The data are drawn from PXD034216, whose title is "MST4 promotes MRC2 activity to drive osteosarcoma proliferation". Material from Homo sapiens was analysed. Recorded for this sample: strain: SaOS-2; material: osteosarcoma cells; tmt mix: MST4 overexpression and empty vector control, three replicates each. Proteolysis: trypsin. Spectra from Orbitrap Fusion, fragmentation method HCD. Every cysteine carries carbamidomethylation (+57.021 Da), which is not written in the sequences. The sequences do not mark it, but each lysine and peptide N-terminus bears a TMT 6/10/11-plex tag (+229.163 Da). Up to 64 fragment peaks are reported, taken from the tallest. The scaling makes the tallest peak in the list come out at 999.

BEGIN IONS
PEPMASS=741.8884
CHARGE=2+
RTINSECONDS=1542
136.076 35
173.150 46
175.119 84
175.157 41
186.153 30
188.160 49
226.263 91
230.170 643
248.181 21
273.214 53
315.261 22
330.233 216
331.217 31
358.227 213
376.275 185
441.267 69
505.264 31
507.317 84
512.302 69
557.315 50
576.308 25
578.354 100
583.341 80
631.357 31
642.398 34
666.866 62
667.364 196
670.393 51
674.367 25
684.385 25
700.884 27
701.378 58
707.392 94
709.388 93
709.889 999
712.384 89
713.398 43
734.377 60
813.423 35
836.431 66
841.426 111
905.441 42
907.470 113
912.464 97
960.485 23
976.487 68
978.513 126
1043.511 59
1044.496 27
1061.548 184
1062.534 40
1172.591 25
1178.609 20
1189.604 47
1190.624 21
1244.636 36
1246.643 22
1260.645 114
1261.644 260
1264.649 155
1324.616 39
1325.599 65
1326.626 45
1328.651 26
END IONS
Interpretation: QM[+15.9949]AAEEAMK
Est. probability: 0.99
Other possibilities: none
Monoisotopic mass: 1481.7624 Da; Mass error: -0.1 ppm; Intensity explained: 61%; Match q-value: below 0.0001; From protein: Double-stranded RNA-specific adenosine deaminase (ADAR, P55265); Location: 670-678; Protein's organism: Homo sapiens; Precursor neutral mass: 1481.762 Da
Fragment annotation: y1 at 376.275, y2 at 507.317, y3 at 578.354, y4 at 707.392, y5 at 836.431, y6 at 907.470, y7 at 978.513, b1 at 358.227, b2 at 505.264, b3 at 576.308, b6 at 905.441, y7-H2O at 960.485, y8-CH4SO at 1061.548, b2-CH4SO at 441.267, b3-CH4SO at 512.302, b4-CH4SO at 583.341, b5-CH4SO at 712.384, b6-CH4SO at 841.426, b7-CH4SO at 912.464, a1 at 330.233, precursor-CH4SO++ at 709.889, tag ion at 230.170